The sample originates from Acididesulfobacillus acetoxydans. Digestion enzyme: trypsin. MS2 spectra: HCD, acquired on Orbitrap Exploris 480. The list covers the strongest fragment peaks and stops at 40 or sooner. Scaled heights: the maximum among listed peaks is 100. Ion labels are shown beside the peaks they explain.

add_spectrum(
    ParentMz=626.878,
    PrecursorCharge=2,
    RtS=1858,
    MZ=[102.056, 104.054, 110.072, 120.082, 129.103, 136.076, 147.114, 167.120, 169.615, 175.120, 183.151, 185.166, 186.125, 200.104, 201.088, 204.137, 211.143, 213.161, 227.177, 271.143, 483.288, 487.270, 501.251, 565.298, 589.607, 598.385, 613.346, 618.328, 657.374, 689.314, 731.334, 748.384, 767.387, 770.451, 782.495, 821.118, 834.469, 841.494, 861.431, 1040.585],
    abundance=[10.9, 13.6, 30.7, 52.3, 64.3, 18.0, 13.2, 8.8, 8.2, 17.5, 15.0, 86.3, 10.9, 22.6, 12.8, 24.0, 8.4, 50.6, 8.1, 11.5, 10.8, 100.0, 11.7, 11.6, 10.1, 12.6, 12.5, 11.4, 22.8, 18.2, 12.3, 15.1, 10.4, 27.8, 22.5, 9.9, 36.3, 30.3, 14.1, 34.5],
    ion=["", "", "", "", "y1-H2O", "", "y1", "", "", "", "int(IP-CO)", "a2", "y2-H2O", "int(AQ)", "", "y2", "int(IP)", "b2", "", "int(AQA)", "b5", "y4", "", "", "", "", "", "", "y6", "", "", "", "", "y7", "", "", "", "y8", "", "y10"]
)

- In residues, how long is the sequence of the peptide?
  12 amino acid residues.

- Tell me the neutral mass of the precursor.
  Take the m/z, subtract 1.00728, multiply what remains by 2, and you get 1251.741 Da.

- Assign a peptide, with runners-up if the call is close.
  IVAQALGIPWGK
Probability correct: 0.99

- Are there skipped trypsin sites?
  Zero.